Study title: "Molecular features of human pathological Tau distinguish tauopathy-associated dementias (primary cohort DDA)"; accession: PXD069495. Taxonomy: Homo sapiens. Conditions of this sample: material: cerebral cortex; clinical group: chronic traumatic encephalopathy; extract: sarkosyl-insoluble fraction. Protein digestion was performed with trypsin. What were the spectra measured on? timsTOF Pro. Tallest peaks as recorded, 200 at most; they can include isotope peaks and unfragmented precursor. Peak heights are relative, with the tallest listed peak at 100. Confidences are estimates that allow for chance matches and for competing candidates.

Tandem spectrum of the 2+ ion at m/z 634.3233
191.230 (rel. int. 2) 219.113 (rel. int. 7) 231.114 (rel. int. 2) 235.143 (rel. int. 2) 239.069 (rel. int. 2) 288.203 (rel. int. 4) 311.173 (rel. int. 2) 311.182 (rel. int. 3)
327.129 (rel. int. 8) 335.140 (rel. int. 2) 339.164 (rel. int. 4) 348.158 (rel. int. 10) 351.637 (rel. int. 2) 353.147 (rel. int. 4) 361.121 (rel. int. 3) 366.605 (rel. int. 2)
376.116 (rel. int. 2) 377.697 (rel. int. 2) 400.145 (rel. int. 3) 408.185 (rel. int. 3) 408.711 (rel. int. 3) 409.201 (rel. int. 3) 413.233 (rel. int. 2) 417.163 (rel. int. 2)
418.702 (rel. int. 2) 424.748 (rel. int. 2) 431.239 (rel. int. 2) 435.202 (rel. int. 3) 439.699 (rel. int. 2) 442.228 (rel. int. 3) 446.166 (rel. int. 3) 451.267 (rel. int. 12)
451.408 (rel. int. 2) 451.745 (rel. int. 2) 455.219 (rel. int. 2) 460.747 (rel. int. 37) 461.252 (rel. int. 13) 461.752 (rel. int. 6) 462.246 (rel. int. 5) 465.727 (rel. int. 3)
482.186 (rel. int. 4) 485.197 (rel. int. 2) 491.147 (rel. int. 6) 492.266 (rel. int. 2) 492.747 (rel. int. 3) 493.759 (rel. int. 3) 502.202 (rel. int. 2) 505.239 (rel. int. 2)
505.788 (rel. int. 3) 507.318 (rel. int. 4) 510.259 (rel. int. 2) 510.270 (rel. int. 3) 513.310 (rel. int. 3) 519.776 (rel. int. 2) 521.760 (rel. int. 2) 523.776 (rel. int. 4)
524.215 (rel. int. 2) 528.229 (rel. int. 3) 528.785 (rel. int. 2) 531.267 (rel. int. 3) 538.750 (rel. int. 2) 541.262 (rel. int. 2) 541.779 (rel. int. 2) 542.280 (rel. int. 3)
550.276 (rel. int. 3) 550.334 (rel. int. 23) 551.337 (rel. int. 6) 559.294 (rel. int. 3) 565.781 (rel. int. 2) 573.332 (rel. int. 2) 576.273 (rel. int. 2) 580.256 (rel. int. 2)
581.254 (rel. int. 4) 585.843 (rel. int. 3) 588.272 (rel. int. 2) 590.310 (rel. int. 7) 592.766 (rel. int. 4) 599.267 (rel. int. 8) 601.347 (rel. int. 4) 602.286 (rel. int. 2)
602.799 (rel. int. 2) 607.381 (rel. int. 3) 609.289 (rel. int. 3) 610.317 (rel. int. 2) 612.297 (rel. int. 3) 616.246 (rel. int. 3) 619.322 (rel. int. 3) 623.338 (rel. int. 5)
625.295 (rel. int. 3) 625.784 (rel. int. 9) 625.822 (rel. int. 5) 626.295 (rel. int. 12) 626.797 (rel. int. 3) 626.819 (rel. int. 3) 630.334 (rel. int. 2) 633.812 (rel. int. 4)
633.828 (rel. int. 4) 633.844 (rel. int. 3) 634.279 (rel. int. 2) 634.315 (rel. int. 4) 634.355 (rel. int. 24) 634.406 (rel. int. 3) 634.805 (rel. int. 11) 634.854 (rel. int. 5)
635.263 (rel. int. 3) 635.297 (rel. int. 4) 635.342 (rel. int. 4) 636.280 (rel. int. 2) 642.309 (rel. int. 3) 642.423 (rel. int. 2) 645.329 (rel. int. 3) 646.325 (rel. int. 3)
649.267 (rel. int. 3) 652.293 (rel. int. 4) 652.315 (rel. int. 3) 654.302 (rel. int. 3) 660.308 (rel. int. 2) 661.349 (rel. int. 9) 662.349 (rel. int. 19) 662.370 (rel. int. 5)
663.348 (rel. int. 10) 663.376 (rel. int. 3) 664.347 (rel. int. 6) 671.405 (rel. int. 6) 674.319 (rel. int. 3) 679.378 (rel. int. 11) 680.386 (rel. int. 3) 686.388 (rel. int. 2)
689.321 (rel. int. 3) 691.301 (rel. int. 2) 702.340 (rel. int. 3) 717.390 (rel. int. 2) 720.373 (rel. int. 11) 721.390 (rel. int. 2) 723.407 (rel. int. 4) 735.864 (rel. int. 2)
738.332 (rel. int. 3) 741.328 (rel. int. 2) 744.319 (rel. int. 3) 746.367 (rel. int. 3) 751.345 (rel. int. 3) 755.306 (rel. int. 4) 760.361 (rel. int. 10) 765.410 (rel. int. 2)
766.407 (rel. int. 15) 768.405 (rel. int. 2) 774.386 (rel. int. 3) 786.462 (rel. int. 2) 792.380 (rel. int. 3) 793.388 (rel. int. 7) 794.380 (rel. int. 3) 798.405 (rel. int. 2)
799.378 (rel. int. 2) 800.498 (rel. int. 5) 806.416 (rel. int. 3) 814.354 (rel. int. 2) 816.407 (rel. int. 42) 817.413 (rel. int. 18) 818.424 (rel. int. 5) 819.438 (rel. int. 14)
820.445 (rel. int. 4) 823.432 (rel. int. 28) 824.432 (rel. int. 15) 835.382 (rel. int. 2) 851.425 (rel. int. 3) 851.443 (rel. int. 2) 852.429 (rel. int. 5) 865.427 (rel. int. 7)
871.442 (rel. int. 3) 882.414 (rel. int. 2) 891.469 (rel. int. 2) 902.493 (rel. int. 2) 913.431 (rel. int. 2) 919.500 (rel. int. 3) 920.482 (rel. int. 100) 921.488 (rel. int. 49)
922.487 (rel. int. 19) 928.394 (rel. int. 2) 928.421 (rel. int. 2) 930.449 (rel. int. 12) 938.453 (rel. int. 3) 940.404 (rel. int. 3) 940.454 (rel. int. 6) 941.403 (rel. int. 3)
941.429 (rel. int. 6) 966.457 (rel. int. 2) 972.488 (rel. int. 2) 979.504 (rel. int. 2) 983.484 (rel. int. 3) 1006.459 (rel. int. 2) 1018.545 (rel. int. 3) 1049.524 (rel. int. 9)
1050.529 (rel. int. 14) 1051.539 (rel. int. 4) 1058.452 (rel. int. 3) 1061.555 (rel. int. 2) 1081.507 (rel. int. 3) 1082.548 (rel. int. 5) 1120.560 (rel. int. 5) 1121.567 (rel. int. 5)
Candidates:
1. FAEPGSEVYLR 99%
PTMs: none; Molecular formula: C58H86N14O18; Calculated monoisotopic mass: 1266.6245 Da; Precursor mass error: +6.0 ppm; Intensity explained: 38%; Bond coverage: 9 of 10; From protein: Glycogen debranching enzyme (AGL, P35573); Stretches of unproven order: L10-R11
Marked peaks:
219.113 b2
288.203 y2
348.158 b3
451.267 y3
451.745 y8-H2O++
460.747 y8++
461.252 y8++ 13C
461.752 y8++ 13C2
550.334 y4
551.337 y4 13C
634.315 parent++
662.349 y5-NH3
663.348 y5-NH3 13C
664.347 y5-NH3 13C2
679.378 y5
680.386 y5 13C
766.407 y6
823.432 y7
824.432 y7 13C
920.482 y8
921.488 y8 13C
922.487 y8 13C2
1049.524 y9
1120.560 y10
1121.567 y10 13C